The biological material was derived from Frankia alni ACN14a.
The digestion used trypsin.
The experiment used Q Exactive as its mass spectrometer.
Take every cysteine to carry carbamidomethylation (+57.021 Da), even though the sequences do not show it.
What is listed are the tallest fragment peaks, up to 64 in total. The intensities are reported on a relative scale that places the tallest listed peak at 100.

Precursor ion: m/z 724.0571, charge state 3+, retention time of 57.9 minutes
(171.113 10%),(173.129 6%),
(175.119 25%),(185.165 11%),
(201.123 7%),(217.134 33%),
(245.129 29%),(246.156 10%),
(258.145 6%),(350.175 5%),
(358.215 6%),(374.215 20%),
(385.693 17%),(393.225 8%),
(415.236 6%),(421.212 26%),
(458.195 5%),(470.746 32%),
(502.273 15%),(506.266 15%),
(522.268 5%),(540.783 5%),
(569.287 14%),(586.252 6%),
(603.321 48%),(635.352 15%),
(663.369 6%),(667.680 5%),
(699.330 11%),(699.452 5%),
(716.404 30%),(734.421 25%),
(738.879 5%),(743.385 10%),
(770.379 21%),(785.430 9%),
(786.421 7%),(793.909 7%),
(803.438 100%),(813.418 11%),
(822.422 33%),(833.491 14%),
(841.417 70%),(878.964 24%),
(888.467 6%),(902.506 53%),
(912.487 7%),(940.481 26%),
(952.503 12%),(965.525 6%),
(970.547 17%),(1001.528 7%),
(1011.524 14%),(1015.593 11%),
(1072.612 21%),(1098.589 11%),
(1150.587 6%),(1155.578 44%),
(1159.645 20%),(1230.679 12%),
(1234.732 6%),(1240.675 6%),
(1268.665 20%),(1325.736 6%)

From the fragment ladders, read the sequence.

With m/z 724.0571 and charge 3+, the precursor has a neutral mass of 2169.149 Da.

y series, C-terminal residue first, counted from water plus a proton (19.018):
y1 175.119: +156.101 = R
y2 246.156: +71.037 = A
y? 374.215: +128.059 = a gap, perhaps Q, or A + G
y? 502.273: +128.058 = Q
y? 603.321: +101.048 = T
y? 716.404: +113.083 = L/I
y? 803.438: +87.034 = S
y? 902.506: +99.068 = V
y? 1015.593: +113.087 = L/I
y? 1072.612: +57.019 = G
y? 1159.645: +87.033 = S
y? 1230.679: +71.034 = A
From the final y ion to the whole peptide (MH+): 939.48 = a stretch that the mass alone does not identify

Starting from a proton (1.007), the b series reads from the N-terminus:
b? 458.195: +457.188 = a stretch that the mass alone does not identify
b? 586.252: +128.057 = Q
b? 770.379: +184.127 = a gap, perhaps A + L/I
b? 841.417: +71.038 = A
b? 940.481: +99.064 = V
b? 1011.524: +71.043 = A
b? 1155.578: +144.054 = a gap, perhaps G + S
b? 1268.665: +113.087 = L/I

The steps fix [457.188]Q[184.127]AVASGLVSLTQ[128.059]AR, where a mass stands for residues that they leave open. Any L could be I.

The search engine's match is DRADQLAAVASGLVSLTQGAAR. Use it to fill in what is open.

457.188 = DRAD (calculated 457.192)
184.127 = LA (calculated 184.121)
128.059 = GA (calculated 128.059)
The peptide's calculated mass is 2169.150 Da.

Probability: 99%
Marked peaks: 175.119 (y1+), 246.156 (y2+), 374.215 (y4+), 502.273 (y5+), 603.321 (y6+), 716.404 (y7+), 803.438 (y8+), 902.506 (y9+), 1015.593 (y10+), 1072.612 (y11+), 1159.645 (y12+), 1230.679 (y13+), 458.195 (b4+), 586.252 (b5+), 350.175 (b6++), 770.379 (b7+), 385.693 (b7++), 841.417 (b8+), 421.212 (b8++), 940.481 (b9+), 470.746 (b9++), 1011.524 (b10+), 506.266 (b10++), 1155.578 (b12+), 1268.665 (b13+), 785.430 (y8-H2O+), 569.287 (b12-H2O++), 813.418 (a8+), 912.487 (a9+), 171.113 (internal-AV), 173.129 (internal-SL-CO), 201.123 (internal-SL), 258.145 (internal-VAS)